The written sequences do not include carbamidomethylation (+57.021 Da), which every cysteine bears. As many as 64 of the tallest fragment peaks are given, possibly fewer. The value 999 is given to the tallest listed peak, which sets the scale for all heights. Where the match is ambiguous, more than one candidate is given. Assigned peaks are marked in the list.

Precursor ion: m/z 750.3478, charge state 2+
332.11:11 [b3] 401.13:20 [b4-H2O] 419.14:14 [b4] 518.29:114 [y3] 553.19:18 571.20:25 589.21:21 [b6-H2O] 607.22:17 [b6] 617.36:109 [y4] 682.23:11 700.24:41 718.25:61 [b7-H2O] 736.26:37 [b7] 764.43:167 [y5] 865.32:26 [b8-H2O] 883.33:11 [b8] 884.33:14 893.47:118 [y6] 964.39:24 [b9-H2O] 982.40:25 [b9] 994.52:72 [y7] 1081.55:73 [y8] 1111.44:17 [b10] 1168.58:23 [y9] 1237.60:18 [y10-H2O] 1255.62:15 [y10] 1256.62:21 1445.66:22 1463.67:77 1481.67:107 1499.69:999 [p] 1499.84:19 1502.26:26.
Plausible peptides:
* EDSSSTEFVEK(+86.04)R 0.90
Calculated mass: 1498.6787 Da | Matched intensity: 84% | Bond coverage: 9 of 11 | Neutral mass: 1498.681 Da

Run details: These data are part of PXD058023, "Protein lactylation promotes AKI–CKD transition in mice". Species sampled: Mus musculus. Experimental condition: material: kidney. For digestion, trypsin was used. The peptides were measured on timsTOF Pro. Peaks come from MaxQuant's processed lists, in which most multiply charged fragments are given as 1+.